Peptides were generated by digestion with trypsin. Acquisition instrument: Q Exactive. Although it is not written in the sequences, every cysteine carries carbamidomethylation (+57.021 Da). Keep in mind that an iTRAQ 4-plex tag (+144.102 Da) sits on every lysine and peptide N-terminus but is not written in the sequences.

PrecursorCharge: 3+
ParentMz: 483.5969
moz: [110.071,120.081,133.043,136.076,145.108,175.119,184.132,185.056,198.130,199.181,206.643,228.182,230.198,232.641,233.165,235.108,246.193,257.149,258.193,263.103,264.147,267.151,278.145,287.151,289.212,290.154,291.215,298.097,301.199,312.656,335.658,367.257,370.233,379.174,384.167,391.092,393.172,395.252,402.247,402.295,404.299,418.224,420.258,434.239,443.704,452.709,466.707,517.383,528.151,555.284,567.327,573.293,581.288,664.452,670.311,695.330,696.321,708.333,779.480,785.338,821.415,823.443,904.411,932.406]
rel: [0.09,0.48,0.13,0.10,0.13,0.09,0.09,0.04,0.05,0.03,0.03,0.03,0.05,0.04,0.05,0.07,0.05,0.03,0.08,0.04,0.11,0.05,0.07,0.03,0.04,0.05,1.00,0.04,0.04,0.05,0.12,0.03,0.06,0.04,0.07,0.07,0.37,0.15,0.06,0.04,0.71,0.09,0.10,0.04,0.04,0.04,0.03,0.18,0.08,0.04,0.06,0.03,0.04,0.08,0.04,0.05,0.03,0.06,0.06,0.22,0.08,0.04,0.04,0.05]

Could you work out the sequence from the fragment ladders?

Since the precursor at m/z 483.5969 has charge 3+, its neutral mass is 1447.769 Da.

y series read C-terminus first; origin at water plus a proton (19.018):
y1 291.215: +272.197 = K(+144.10)
y2 404.299: +113.084 = L/I
y3 517.383: +113.084 = L/I
y4 664.452: +147.069 = F
y5 779.480: +115.028 = D
What is left from the last y ion to MH+: 669.30 = a gap of unknown composition

Starting from a proton (1.007), the b series reads from the N-terminus:
b1 258.193: +257.186 = L/I with the terminal +144.10
b2 395.252: +137.059 = H
b3 555.284: +160.032 = C(+57.02)
b4 670.311: +115.027 = tentatively D
b5 785.338: +115.027 = D
b6 932.406: +147.068 = F
From the final b ion to the full peptide (MH+, water subtracted): 498.36 = a gap of unknown composition

The steps fix LHC(115.027 Da)DFLLK, where a mass stands for residues that they leave open. Any L could be I.

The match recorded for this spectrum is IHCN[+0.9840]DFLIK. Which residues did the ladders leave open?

The gap of 115.027 is N[+0.9840], calculated 115.027.
Whole peptide: calculated 1447.774 Da, measured 1447.769.

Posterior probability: 0.99
Explained peaks:
291.215,y1
404.299,y2
517.383,y3
664.452,y4
779.480,y5
258.193,b1
395.252,b2
198.130,b2++
555.284,b3
278.145,b3++
670.311,b4
335.658,b4++
785.338,b5
393.172,b5++
932.406,b6
466.707,b6++
384.167,b5-H2O++
230.198,a1
367.257,a2
904.411,a6
235.108,int(DF-CO)
263.103,int(DF)
298.097,int(HC)
391.092,int(CN[+0.9840]D)
528.151,int(HCN[+0.9840]D)
110.071,Imm-H
120.081,Imm-F
133.043,Imm-C(cam)
145.108,cleaved tag